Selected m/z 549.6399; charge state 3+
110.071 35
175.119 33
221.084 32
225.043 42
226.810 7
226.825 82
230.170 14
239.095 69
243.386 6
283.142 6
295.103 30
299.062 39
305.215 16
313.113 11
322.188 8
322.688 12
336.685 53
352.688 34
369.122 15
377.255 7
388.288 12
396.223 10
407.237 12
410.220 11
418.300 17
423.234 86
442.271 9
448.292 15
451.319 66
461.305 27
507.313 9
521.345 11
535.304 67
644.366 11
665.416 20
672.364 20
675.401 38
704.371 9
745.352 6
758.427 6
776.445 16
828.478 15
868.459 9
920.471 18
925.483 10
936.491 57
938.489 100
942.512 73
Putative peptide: [TMTpro]-TEHFYDVK[TMTpro] - 95%
Modifications: a TMTpro tag on the N-terminus and a TMTpro tag on K8
Molecular formula: C64[13C]14H117N13[15N]4O21
Monoisotopic mass: 1645.8961 Da
Precursor error: +1.1 ppm
Intensity explained: 25%
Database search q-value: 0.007
Protein: Uncharacterized protein (Bd0710, Q6MPX8)
Position in protein: 82-89
Organism: Bdellovibrio bacteriovorus
Observed mass: 1645.898 Da
Stretches of unproven order: T1-E2, D6-V7
Peak assignments:
ion	m/z
y1	451.319
y3	665.416
y4	828.478
b2	535.304
b3	672.364
b3^2+	336.685
b4^2+	410.220
a2	507.313
a3	644.366
imm. H	110.071
cleaved tag	305.215

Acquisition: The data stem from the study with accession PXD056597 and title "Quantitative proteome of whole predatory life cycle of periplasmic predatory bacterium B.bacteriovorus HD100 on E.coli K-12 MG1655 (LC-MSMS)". The sample was prepared from Bdellovibrio bacteriovorus HD100. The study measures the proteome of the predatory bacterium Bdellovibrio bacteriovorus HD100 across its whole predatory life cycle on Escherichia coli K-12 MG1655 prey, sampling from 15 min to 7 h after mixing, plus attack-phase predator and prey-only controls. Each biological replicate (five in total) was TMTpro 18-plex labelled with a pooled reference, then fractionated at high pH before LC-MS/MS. The protein sample was treated with trypsin for digestion. Instrument = Orbitrap Fusion Lumos.